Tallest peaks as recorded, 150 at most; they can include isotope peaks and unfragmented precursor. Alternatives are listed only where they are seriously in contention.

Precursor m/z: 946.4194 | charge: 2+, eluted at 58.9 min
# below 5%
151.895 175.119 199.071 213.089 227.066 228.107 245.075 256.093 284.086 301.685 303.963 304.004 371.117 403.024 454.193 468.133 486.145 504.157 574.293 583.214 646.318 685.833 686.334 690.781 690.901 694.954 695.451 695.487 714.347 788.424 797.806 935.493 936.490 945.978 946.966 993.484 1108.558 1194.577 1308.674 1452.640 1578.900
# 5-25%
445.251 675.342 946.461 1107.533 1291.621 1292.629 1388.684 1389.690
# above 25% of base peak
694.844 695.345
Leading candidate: EDGSDPPSGDFLTEGGGVR
Match confidence: 0.99
Error: +0.6 ppm
Intensity explained: 81%
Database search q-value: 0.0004
Protein: Fibrinogen alpha chain (FGA, P02672)
Specificity: one end was not made by the enzyme
What each peak is:
  175.119 y1
  213.089 int. DP
  227.066 b2-18
  245.075 b2
  284.086 b3-18
  371.117 b4-18
  445.251 y5
  454.193 int. PPSGD
  486.145 b5-18
  504.157 b5
  574.293 y6
  646.318 y13(2+)
  675.342 y7
  685.833 y14-18(2+)
  686.334 y14-17(2+)
  694.844 y14(2+)
  695.345 y14(2+) M+1
  788.424 y8
  935.493 y9
  936.490 y9 M+1
  1107.533 y11
  1194.577 y12
  1291.621 y13
  1292.629 y13 M+1
  1388.684 y14
  1389.690 y14 M+1

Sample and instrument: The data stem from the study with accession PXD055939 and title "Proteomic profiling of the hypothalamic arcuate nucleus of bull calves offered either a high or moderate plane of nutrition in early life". This one is from Bos taurus. The sample: material: hypothalamic arcuate nucleus. enzyme=trypsin. Acquisition: HCD on Q Exactive HF.